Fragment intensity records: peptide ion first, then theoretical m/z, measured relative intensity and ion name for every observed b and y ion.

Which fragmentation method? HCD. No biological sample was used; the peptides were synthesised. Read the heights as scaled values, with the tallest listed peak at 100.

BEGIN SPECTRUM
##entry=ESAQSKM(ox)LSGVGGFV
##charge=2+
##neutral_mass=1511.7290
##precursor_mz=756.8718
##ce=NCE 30
# Peak m/z  Height %  label
118.086  11  y1
217.082  7  b2
265.155  100  y2
288.119  5  b3
322.176  9  y3
379.198  22  y4
416.178  14  b4
478.266  6  y5
489.732  4  b9++
503.210  8  b5
518.242  14  b10++
535.287  12  y6
567.777  11  b11++
596.287  12  b12++
622.320  13  y7
624.798  14  b13++
631.305  8  b6
692.350  3  y14++
735.404  4  y8
778.340  9  b7
891.424  15  b8
978.456  11  b9
1010.534  7  y10
1035.478  15  b10
1097.566  17  y11
1134.546  21  b11
1191.567  5  b12
1248.589  22  b13
1296.662  3  y13
END SPECTRUM

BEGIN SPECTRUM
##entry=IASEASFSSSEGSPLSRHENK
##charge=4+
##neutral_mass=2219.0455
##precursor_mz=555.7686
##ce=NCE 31
# Peak m/z  Height %  label
131.081  4  y2++
147.113  8  y1
185.128  28  b2
261.156  20  y2
272.160  6  b3
327.514  2  y8+++
390.198  4  y3
447.557  4  y12+++
472.240  6  b5
476.567  2  y13+++
490.767  38  y8++
505.578  1  y14+++
527.257  3  y4
534.283  15  y9++
559.272  9  b6
562.794  100  y10++
607.290  2  y17+++
627.315  60  y11++
650.305  4  y18+++
670.831  88  y12++
679.315  3  y19+++
683.358  3  y5
706.341  10  b7
714.347  79  y13++
757.863  74  y14++
770.390  8  y6
793.373  2  b8
831.398  17  y15++
874.914  17  y16++
910.432  16  y17++
980.527  22  y8
1067.559  2  y9
1124.581  6  y10
END SPECTRUM

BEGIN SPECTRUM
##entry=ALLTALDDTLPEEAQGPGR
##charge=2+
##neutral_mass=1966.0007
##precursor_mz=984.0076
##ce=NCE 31
# Peak m/z  Height %  label
175.119  2  y1
185.128  14  b2
298.213  8  b3
329.193  5  y3
386.215  13  y4
399.260  10  b4
470.297  15  b5
514.273  7  y5
583.381  5  b6
585.310  12  y6
698.408  2  b7
714.353  7  y7
813.435  2  b8
843.396  3  y8
914.483  4  b9
940.448  100  y9
1053.532  15  y10
1154.580  13  y11
1269.607  14  y12
1384.634  24  y13
1497.718  15  y14
1568.755  7  y15
1669.803  4  y16
END SPECTRUM

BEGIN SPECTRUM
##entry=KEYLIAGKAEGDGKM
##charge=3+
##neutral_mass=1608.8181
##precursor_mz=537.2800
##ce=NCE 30
# Peak m/z  Height %  label
150.058  100  y1
258.145  29  b2
278.153  18  y2
335.175  88  y3
418.203  18  y8++
421.208  18  b3
446.713  35  y9++
482.232  47  y10++
507.223  47  y5
534.292  76  b4
538.774  65  y11++
552.308  29  b10++
580.819  18  b11++
595.316  35  y12++
636.266  29  y6
638.333  41  b12++
647.376  65  b5
666.843  24  b13++
676.848  82  y13++
707.303  88  y7
718.413  35  b6
730.891  65  b14++
741.369  88  y14++
775.435  35  b7
892.419  29  y9
903.530  18  b8
963.456  59  y10
1076.541  24  y11
END SPECTRUM

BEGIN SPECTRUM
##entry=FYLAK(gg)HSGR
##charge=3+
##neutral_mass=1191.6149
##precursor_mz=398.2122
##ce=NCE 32
# Peak m/z  Height %  label
175.119  8  y1
228.619  11  y4++
232.140  13  y2
311.139  11  b2
319.172  53  y3
349.688  34  y5++
385.207  57  y6++
424.223  4  b3
441.749  50  y7++
456.231  100  y4
523.281  11  y8++
698.369  26  y5
769.406  41  y6
882.490  5  y7
END SPECTRUM

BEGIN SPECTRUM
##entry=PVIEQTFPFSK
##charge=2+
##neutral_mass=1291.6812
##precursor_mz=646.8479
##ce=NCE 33
# Peak m/z  Height %  label
147.113  9  y1
197.128  100  b2
234.145  24  y2
310.213  17  b3
381.213  7  y3
439.255  11  b4
478.266  98  y4
567.314  5  b5
625.334  17  y5
668.361  5  b6
726.382  15  y6
815.430  4  b7
854.441  13  y7
983.483  29  y8
1096.567  43  y9
1195.636  8  y10
END SPECTRUM

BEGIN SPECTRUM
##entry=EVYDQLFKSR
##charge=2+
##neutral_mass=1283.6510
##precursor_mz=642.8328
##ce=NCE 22
# Peak m/z  Height %  label
175.119  6  y1
229.118  26  b2
262.151  19  y2
389.732  9  y6++
390.246  17  y3
392.182  4  b3
447.246  9  y7++
507.209  11  b4
528.777  100  y8++
537.314  30  y4
578.311  19  y9++
635.267  6  b5
650.398  19  y5
748.351  9  b6
778.457  33  y6
893.484  33  y7
895.420  6  b7
1023.515  4  b8
1056.547  54  y8
1110.547  4  b9
END SPECTRUM

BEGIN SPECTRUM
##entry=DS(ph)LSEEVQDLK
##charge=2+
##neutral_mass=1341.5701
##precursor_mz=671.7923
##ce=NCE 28
# Peak m/z  Height %  label
147.113  13  y1
260.197  10  y2
283.033  3  b2
375.224  13  y3
503.282  14  y4
602.351  23  y5
731.393  26  y6
860.436  31  y7
947.468  100  y8
END SPECTRUM

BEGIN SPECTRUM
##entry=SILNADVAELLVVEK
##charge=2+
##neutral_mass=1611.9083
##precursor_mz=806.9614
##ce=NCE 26
# Peak m/z  Height %  label
147.113  7  y1
201.123  85  b2
276.155  16  y2
314.207  31  b3
375.224  37  y3
428.250  15  b4
474.292  29  y4
499.287  23  b5
587.376  17  y5
614.314  11  b6
650.361  2  y12++
700.460  16  y6
706.903  24  y13++
713.383  9  b7
784.420  3  b8
829.503  31  y7
900.540  100  y8
913.463  3  b9
999.608  38  y9
1026.547  4  b10
1114.635  78  y10
1139.631  3  b11
1185.672  54  y11
1238.699  2  b12
1299.715  71  y12
1412.800  27  y13
END SPECTRUM

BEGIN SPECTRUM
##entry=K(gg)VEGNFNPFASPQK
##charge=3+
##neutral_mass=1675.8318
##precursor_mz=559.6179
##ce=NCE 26
# Peak m/z  Height %  label
147.113  3  y1
342.214  6  b2
372.224  11  y3
387.711  74  y7++
395.198  3  b6++
444.732  5  y8++
452.220  6  b7++
459.256  9  y4
471.256  6  b3
500.746  4  b8++
528.278  2  b4
530.293  24  y5
642.321  32  b5
677.362  25  y6
774.414  100  y7
789.389  35  b6
888.457  4  y8
903.432  26  b7
END SPECTRUM

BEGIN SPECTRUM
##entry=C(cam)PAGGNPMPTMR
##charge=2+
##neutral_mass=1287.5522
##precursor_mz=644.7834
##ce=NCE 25
# Peak m/z  Height %  label
175.119  6  y1
258.091  12  b2
329.128  45  b3
443.171  9  b5
504.260  39  y4
516.242  9  y10++
557.214  27  b6
564.768  52  y11++
635.300  30  y5
732.353  100  y6
785.307  6  b8
846.396  9  y7
903.418  18  y8
960.439  64  y9
1031.476  27  y10
END SPECTRUM

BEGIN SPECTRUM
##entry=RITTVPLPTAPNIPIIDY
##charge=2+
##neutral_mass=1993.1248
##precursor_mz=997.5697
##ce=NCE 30
# Peak m/z  Height %  label
182.081  10  y1
270.192  1  b2
297.108  15  y2
371.240  2  b3
410.192  22  y3
472.288  8  b4
490.300  3  b9++
523.276  1  y4
525.819  2  b10++
571.356  66  b5
574.345  4  b11++
620.329  100  y5
631.367  6  b12++
668.409  3  b6
687.909  22  b13++
733.413  5  y6
736.435  14  b14++
781.493  69  b7
792.977  3  b15++
849.519  2  b16++
878.546  3  b8
944.509  15  y8
979.594  13  b9
1015.546  4  y9
1050.631  69  b10
1147.683  1  b11
1213.646  7  y11
1261.726  19  b12
1374.810  76  b13
1423.783  6  y13
1584.947  6  b15
END SPECTRUM

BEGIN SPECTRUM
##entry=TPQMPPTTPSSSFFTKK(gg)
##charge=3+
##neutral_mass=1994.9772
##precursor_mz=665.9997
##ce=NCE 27
# Peak m/z  Height %  label
131.081  9  y1++
261.156  23  y1
327.166  9  b3
389.251  25  y2
458.207  23  b4
490.298  29  y3
555.260  10  b5
571.796  100  y9++
622.320  19  y10++
637.367  72  y4
753.360  20  b7
769.896  37  y13++
784.435  43  y5
854.408  79  b8
871.467  33  y6
958.499  27  y7
1045.531  25  y8
1142.584  27  y9
END SPECTRUM